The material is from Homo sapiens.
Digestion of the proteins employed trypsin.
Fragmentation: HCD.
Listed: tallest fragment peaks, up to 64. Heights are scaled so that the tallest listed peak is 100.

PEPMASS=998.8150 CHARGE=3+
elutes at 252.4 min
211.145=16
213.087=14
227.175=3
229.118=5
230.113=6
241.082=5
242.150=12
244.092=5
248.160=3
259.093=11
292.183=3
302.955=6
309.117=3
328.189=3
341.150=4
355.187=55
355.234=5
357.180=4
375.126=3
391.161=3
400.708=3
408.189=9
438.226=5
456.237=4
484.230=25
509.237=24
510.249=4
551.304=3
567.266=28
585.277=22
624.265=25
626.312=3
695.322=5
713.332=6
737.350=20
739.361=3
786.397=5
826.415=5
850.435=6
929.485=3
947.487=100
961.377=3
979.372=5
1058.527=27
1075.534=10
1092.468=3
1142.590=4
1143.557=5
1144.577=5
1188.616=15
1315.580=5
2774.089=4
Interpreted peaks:
ion	m/z
y2	248.160
y3	408.189
y4	509.237
y5	624.265
y6	737.350
y7	850.435
y8	947.487
y9	1075.534
y10	1188.616
b2	227.175
y3-NH3	391.161
y8-H2O	929.485
y9-NH3	1058.527
internal PI	211.145
internal LD	229.118
internal TQ	230.113
internal EE-H2O	241.082
internal QL	242.150
internal EE	259.093
internal LLQ	355.234
Rank 1: LLEETQLDMN[+0.9840]EFDNLLQPIIDTC[+57.0215]TK [35%] or LLEETQLDMNEFDN[+0.9840]LLQPIIDTC[+57.0215]TK [30%] or LLEETQ[+0.9840]LDMNEFDNLLQPIIDTC[+57.0215]TK [20%]
Organism: Homo sapiens